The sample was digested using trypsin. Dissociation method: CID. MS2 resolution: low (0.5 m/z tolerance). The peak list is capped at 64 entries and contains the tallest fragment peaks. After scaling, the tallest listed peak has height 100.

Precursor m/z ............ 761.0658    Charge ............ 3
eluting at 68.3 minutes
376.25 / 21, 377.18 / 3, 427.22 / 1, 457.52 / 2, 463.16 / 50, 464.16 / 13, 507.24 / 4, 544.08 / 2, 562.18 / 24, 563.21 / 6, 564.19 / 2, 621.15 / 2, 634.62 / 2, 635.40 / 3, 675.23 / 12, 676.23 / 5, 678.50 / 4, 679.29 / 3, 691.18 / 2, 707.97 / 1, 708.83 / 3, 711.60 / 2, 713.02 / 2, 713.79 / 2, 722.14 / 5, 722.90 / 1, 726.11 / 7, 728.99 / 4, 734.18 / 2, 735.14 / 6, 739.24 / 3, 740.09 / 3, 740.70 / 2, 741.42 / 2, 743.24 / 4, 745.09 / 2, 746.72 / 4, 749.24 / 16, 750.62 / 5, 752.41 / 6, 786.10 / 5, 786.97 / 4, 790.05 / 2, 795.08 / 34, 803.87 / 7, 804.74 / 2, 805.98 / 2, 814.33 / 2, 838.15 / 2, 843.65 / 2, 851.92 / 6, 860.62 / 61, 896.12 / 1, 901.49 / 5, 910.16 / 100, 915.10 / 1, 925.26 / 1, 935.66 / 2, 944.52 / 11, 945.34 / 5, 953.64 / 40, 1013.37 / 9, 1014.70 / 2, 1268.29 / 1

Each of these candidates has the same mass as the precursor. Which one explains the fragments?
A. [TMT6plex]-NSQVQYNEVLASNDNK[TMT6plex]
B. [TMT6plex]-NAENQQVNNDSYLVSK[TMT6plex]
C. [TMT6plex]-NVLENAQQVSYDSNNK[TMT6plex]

B; [TMT6plex]-NAENQQVNNDSYLVSK[TMT6plex]. The matched b and y ions number 3 for A, 11 for B and 4 for C.

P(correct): 0.99
Peak assignments: 376.25 -> y1 +K[TMT6plex]; 463.16 -> y2 +S; 562.18 -> y3 +V; 675.23 -> y4 +L; 786.10 -> b5; 1013.37 -> b7 +QV; 621.15 -> b9(2+) +NN; 722.14 -> b11(2+) +DS; 860.62 -> b13(2+) +YL; 910.16 -> b14(2+) +V; 953.64 -> b15(2+) +S; 795.08 -> b12-H2O(2+); 944.52 -> b15-H2O(2+); 377.18 -> y1 iso1; 464.16 -> y2 iso1; 563.21 -> y3 iso1; 676.23 -> y4 iso1